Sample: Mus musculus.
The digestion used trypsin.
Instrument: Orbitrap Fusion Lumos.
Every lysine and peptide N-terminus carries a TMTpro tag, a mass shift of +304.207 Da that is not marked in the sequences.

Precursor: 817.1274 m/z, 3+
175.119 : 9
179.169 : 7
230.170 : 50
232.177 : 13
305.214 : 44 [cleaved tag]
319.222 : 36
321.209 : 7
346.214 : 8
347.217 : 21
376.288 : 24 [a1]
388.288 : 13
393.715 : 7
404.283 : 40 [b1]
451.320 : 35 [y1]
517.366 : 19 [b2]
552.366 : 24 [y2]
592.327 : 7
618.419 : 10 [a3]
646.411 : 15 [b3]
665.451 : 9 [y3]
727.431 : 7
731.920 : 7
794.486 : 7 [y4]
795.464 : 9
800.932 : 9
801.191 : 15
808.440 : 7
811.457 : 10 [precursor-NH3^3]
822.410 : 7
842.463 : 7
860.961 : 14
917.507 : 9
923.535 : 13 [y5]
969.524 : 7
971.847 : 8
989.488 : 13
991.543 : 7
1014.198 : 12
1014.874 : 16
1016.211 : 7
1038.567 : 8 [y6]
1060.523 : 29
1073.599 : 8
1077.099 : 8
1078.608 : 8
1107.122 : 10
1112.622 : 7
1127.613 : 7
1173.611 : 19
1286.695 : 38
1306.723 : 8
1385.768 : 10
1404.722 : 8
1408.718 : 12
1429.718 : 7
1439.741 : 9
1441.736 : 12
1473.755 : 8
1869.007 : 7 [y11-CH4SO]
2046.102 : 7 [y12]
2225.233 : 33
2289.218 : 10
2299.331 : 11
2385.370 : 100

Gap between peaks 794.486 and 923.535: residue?
The difference is 129.049, which corresponds to glutamate (E), residue mass 129.043.

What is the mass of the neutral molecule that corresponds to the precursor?
The calculation (m/z − 1.00728) × 3 returns 2448.360 Da.

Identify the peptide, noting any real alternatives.
#1 VLEM[+15.9949]EGKDEEITK (99%)

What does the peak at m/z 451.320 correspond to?
The m/z 451.320 peak is y1, meaning the last residue (K), charge 1+.

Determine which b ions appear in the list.
b1, b2 and b3.

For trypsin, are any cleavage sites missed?
The number of missed sites is 1: after K7.